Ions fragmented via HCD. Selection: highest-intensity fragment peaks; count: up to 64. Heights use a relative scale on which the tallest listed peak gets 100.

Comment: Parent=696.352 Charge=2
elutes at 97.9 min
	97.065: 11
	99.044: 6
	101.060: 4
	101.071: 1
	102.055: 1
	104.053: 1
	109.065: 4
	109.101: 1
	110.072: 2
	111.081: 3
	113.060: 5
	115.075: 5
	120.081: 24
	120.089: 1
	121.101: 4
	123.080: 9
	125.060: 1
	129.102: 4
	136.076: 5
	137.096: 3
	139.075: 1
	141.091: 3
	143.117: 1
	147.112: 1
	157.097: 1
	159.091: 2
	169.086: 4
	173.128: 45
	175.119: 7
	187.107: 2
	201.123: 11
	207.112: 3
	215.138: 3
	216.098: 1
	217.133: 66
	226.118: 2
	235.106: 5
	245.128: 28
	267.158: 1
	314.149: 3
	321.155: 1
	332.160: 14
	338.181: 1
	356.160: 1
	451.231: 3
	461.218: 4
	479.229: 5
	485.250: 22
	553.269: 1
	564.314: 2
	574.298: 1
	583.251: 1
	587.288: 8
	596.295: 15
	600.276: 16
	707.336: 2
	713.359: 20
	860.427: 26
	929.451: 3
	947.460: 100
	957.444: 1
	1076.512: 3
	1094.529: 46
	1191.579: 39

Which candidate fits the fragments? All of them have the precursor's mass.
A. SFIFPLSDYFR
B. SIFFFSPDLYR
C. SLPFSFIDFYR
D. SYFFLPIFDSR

Select C (SLPFSFIDFYR).

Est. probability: 99%
Explained peaks: [(120.08, "Imm-F"), (136.08, "Imm-Y"), (173.13, "a2"), (175.12, "y1"), (201.12, "b2"), (207.11, "FS-CO internal"), (217.13, "PF-CO internal"), (235.11, "FS internal"), (245.13, "PF internal"), (314.15, "PFS-H2O internal"), (321.16, "y2-NH3"), (332.16, "PFS internal"), (338.18, "y2"), (479.23, "PFSF internal"), (485.25, "y3"), (583.25, "y4-NH3"), (587.29, "y9-H2O++"), (596.30, "y9++"), (600.28, "y4"), (707.34, "PFSFID internal"), (713.36, "y5"), (860.43, "y6"), (929.45, "y7-H2O"), (947.46, "y7"), (1076.51, "y8-H2O"), (1094.53, "y8"), (1191.58, "y9")]